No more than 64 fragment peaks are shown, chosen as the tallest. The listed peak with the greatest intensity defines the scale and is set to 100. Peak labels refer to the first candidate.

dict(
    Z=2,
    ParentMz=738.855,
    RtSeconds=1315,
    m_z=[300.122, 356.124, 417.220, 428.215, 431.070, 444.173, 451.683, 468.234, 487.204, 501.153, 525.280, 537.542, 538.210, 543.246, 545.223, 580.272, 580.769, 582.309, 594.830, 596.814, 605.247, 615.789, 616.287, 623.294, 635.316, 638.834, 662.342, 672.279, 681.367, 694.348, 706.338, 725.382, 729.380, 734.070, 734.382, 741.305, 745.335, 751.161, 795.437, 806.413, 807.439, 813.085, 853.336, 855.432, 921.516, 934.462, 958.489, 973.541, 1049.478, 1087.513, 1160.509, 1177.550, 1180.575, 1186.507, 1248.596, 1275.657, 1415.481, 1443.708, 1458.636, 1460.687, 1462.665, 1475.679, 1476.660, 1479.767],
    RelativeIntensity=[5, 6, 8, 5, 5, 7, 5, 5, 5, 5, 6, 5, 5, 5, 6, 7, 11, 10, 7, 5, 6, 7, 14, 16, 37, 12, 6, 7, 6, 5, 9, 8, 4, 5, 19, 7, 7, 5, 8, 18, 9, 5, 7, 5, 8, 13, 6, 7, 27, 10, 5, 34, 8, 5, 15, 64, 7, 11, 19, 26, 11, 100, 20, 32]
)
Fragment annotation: 635.32 [y4], 734.38 [y5], 934.46 [y7], 1049.48 [y8], 1177.55 [y9], 1248.60 [y10], 428.22 [b4], 543.25 [b5], 672.28 [b6], 1160.51 [y9-NH3], 580.27 [y9-H2O++], 580.77 [y9-NH3++], 615.79 [y10-H2O++], 616.29 [y10-NH3++], 444.17 [internal-AQDE]
Proposed peptides:
#1 DLAQDEAVW(diox)LER (confidence 85%)
Chemical formula: C63H97N17O24
Explained intensity: 27%
Backbone bonds with an ion: 7 of 11
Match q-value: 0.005
Source protein: DNA-3-methyladenine glycosylase (MPG, P29372)
Location: 235-246
Protein's organism: Homo sapiens
Measured neutral mass: 1475.695 Da
Order not fixed by the main ion series: D1-L2, W9-R12

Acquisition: Species listed for the study: Caenorhabditis elegans and Homo sapiens. Sample details: strain: Flp-In T-REx 293 (HEK293-derived). The proteins were cleaved with trypsin. The experiment used timsTOF Pro as its mass spectrometer.